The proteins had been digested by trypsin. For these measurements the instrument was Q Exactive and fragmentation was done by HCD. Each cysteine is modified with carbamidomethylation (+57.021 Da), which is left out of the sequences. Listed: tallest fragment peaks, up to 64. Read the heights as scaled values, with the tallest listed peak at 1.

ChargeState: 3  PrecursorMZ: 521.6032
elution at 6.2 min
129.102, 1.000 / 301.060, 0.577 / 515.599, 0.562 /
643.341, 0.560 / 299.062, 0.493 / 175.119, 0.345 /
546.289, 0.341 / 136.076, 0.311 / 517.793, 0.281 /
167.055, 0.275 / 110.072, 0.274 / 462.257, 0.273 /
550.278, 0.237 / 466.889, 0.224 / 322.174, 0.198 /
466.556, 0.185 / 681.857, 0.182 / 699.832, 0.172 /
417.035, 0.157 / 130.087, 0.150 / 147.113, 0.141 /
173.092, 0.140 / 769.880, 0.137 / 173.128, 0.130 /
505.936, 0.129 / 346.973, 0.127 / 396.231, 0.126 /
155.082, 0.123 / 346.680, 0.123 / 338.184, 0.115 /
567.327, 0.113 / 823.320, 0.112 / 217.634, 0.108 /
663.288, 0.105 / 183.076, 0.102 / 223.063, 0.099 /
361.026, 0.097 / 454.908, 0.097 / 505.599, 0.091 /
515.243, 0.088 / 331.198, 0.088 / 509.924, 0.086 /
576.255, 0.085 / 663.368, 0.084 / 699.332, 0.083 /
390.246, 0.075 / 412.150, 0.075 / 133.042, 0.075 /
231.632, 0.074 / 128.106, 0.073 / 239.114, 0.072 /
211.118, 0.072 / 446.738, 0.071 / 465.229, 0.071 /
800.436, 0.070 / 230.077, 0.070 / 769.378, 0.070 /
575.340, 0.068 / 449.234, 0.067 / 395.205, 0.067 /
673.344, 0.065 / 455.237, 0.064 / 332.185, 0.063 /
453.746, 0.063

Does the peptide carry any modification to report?
Nope.

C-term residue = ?
Lysine, i.e. K.

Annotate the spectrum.
imm(H) 110.072
y1-18 129.102
y1-17 130.087
imm(Y) 136.076
y1 147.113
a2 173.128
y6^2+ 322.174
b3 338.184
y4 449.234
precursor-18^3+ 515.599
y5 546.289
y6 643.341

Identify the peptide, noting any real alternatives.
VTHYKQYPPNTSK
Certainty: 99%

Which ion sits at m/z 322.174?
Ion y6^2+ is the peak at m/z 322.174: the last 6 residues (PPNTSK), charge 2+.